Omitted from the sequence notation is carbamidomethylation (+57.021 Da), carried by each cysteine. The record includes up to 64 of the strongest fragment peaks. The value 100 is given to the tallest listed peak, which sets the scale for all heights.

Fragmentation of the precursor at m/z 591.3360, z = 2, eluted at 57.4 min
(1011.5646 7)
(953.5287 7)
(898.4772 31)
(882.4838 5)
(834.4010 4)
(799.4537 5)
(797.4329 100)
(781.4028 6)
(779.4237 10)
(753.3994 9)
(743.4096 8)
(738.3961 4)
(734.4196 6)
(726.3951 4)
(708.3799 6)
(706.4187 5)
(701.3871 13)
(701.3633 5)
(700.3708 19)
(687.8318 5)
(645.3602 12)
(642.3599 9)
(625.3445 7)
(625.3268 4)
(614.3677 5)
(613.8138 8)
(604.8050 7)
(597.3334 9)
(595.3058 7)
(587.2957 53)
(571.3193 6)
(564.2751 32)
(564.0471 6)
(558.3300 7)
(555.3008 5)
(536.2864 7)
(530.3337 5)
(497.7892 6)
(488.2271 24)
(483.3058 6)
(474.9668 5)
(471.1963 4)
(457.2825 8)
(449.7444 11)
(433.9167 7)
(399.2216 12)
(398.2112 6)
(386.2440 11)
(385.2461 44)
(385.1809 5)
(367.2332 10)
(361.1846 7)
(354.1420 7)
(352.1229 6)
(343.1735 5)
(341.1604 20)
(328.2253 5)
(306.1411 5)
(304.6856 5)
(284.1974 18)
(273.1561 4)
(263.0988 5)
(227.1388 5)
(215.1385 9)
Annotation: -
Proposed peptide: no confident match
Precursor neutral mass: 1180.657 Da

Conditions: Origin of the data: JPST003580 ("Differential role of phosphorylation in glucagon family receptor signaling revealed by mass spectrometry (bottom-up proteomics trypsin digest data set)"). Sample origin: Homo sapiens. Protein digestion was performed with trypsin.